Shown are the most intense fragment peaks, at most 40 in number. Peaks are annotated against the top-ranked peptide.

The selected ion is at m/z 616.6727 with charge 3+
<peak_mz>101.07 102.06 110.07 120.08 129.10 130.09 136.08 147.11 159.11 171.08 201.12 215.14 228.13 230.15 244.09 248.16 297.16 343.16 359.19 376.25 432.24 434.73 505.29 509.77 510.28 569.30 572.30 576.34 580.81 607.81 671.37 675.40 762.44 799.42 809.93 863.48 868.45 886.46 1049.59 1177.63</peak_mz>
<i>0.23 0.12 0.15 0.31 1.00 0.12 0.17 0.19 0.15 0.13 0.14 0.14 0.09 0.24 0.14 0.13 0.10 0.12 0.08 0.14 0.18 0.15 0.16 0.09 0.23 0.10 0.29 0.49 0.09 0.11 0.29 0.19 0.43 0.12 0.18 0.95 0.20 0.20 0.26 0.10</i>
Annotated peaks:
147.11  y1 +K
248.16  y2 +T
376.25  y3 +K
505.29  y4 +E
576.34  y5 +A
675.40  y6 +V
762.44  y7 +S
863.48  y8 +T
432.24  y8^2+
1049.59  y10 +SV
1177.63  y11 +Q
809.93  y15^2+
230.15  b2 +TK
359.19  b3 +E
572.30  b5 +NV
671.37  b6 +V
799.42  b7 +Q
886.46  b8 +S
129.10  y1-H2O
130.09  y1-NH3
580.81  y11-NH3^2+
868.45  b8-H2O
434.73  b8-H2O^2+
201.12  internal VT
228.13  internal VQ
244.09  internal EN
343.16  internal ENV
101.07  imm. Q
102.06  imm. E
Assignment: TKENVVQSVTSVAEKTK
Match confidence: firm
PTMs: none; Elemental formula: C78H138N22O29; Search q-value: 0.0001; Protein: Gamma-synuclein (SNCG, O76070); Protein's organism: Homo sapiens; Observed mass: 1846.996 Da

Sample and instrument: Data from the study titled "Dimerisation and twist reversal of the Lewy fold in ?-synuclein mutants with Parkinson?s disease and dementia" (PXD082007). The origin of the sample is Homo sapiens. Experimental condition: material: brain; extract: sarkosyl-insoluble fraction; method: label-free LC-MS/MS, Q Exactive Plus. The protease here was trypsin. Fragmented using HCD.